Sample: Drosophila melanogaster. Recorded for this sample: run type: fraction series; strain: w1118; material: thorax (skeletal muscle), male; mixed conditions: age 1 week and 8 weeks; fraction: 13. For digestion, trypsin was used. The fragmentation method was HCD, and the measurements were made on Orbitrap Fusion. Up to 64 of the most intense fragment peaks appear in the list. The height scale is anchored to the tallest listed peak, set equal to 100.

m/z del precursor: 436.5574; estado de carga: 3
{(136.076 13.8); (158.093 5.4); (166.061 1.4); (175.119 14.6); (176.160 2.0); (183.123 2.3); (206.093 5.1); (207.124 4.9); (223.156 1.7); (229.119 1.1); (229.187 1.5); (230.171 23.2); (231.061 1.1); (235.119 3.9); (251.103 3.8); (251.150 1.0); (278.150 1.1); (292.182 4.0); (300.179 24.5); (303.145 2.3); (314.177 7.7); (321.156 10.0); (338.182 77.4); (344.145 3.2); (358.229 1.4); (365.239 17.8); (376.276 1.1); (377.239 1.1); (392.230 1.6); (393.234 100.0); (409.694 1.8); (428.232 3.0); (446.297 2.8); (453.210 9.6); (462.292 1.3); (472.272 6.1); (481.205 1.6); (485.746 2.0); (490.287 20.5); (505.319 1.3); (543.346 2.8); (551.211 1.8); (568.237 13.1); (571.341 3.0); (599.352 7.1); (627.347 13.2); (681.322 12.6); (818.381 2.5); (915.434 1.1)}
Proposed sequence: (+229.16)-YPHIDDYR - firm
Modified residues: a TMT 6/10/11-plex tag on the N-terminus
Formula: C57[13C]4H87N14[15N]O17
Calculated monoisotopic mass: 1306.6509 Da
Precursor error: -0.4 ppm
Intensity explained: 86%
Bond coverage: 7 of 7
Source protein: LD45860p (REG, Q9V3P3)
Protein's organism: Drosophila melanogaster
Fragment assignments: 175.119 = y1, 338.182 = y2, 453.210 = y3, 568.237 = y4, 681.322 = y5, 818.381 = y6, 409.694 = y6²⁺, 915.434 = y7, 393.234 = b1, 490.287 = b2, 627.347 = b3, 314.177 = b3²⁺, 428.232 = b5²⁺, 485.746 = b6²⁺, 158.093 = y1-NH3, 321.156 = y2-NH3, 551.211 = y4-NH3, 472.272 = b2-H2O, 365.239 = a1, 462.292 = a2, 599.352 = a3, 207.124 = PH-CO internal, 223.156 = HI-CO internal, 229.119 = ID internal, 231.061 = DD internal, 235.119 = PH internal, 251.150 = HI internal, 344.145 = IDD internal, 481.205 = HIDD internal, 136.076 = immonium Y, 230.171 = intact tag